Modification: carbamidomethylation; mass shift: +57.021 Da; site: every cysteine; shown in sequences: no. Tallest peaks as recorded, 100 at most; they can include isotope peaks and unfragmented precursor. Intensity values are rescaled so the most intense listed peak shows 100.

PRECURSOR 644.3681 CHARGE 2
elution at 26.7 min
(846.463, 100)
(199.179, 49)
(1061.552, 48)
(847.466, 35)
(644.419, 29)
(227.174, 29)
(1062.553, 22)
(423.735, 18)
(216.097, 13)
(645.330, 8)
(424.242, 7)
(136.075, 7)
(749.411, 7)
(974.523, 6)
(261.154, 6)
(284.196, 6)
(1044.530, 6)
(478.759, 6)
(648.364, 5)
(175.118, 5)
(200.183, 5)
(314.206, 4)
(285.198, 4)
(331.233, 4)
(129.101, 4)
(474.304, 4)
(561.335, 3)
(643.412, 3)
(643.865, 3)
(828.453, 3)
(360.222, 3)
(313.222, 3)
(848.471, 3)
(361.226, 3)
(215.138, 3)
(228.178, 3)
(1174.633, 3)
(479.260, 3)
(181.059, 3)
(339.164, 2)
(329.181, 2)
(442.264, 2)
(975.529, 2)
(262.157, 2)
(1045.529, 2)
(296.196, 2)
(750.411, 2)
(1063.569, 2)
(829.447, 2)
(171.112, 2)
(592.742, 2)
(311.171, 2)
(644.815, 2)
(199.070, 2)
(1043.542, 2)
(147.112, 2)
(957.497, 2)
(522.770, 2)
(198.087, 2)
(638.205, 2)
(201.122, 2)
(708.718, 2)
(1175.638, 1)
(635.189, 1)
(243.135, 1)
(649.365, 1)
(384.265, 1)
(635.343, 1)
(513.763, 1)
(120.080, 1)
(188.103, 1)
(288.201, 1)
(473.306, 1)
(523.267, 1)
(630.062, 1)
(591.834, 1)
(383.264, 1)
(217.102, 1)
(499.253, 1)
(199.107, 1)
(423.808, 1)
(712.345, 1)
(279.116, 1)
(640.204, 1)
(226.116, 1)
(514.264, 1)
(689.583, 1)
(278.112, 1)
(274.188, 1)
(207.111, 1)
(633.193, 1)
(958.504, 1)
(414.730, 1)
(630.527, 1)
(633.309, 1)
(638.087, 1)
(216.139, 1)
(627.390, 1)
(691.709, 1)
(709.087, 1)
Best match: IISQPTSSSIVR
Certainty: 99%
Formula: C55H98N16O19
Precursor error: +1.7 ppm
Explained intensity: 74%
Cleavages seen: 10 of 11
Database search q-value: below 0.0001
Species: Caenorhabditis elegans
Measured neutral mass: 1286.722 Da
Residues whose order the peaks leave open: S9-I10
Labelled peaks: 175.118 [y1] | 274.188 [y2] | 474.304 [y4] | 561.335 [y5] | 648.364 [y6] | 749.411 [y7] | 846.463 [y8] | 423.735 [y8++] | 974.523 [y9] | 1061.552 [y10] | 1174.633 [y11] | 227.174 [b2] | 314.206 [b3] | 442.264 [b4] | 828.453 [y8-H2O] | 414.730 [y8-H2O++] | 957.497 [y9-NH3] | 478.759 [y9-H2O++] | 1043.542 [y10-H2O] | 1044.530 [y10-NH3] | 522.770 [y10-NH3++] | 296.196 [b3-H2O] | 199.179 [a2] | 171.112 [int. PT-CO] | 188.103 [int. SQ-CO] | 198.087 [int. SQ-H2O] | 199.107 [int. PT] | 201.122 [int. IS] | 216.097 [int. SQ] | 226.116 [int. QP] | 311.171 [int. ISQ-H2O] | 329.181 [int. ISQ] | 200.183 [a2 isotope] | 217.102 [int. SQ isotope] | 228.178 [b2 isotope] | 479.260 [y9-H2O++ isotope] | 523.267 [y10-NH3++ isotope] | 649.365 [y6 isotope] | 750.411 [y7 isotope] | 847.466 [y8 isotope] | 848.471 [y8 2nd isotope] | 958.504 [y9-NH3 isotope] | 975.529 [y9 isotope] | 1045.529 [y10-NH3 isotope] | 1062.553 [y10 isotope] | 1175.638 [y11 isotope]

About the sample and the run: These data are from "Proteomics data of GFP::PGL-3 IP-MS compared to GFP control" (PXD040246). The sample analysed here came from Caenorhabditis elegans. Experimental condition: material: embryos; treatment: heat stress (26 °C); extract: GFP-Trap immunoprecipitation. The enzyme used for digestion was trypsin. The measurements used Orbitrap Exploris 480 as the mass spectrometer and HCD for fragmentation.